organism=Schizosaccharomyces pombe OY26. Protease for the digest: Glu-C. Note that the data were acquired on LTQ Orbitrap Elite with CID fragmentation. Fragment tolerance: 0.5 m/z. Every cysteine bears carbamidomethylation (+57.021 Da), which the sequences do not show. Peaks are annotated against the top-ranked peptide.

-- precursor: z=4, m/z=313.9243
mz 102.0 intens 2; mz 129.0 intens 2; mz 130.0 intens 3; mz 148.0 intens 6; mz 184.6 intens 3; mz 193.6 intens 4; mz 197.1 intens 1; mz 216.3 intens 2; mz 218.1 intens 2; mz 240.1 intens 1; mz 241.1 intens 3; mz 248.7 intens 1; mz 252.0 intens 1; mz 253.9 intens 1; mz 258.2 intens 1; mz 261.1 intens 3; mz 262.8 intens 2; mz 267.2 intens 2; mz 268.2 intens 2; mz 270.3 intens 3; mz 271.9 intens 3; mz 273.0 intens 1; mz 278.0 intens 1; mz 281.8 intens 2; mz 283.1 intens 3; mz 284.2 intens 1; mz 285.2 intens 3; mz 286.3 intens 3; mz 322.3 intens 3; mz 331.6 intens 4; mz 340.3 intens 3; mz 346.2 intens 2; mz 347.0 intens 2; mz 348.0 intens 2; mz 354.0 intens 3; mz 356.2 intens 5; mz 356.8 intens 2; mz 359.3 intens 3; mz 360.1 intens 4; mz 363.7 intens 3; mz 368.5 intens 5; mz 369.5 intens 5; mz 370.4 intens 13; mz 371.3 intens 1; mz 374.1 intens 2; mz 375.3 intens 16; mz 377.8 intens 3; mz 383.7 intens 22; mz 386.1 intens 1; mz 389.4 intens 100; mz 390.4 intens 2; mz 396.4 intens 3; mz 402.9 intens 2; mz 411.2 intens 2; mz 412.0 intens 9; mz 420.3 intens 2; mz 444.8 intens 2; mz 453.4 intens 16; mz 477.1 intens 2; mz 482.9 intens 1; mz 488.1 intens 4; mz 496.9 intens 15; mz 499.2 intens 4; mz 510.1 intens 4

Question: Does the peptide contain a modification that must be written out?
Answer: Nope.

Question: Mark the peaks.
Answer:
148.0,y1
261.1,y2
370.4,y9^3+
389.4,y10^3+
496.9,b9^2+

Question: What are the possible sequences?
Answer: SGRIQAKNHLE
ID confidence: 99%
Could also be: -

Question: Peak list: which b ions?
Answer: b9.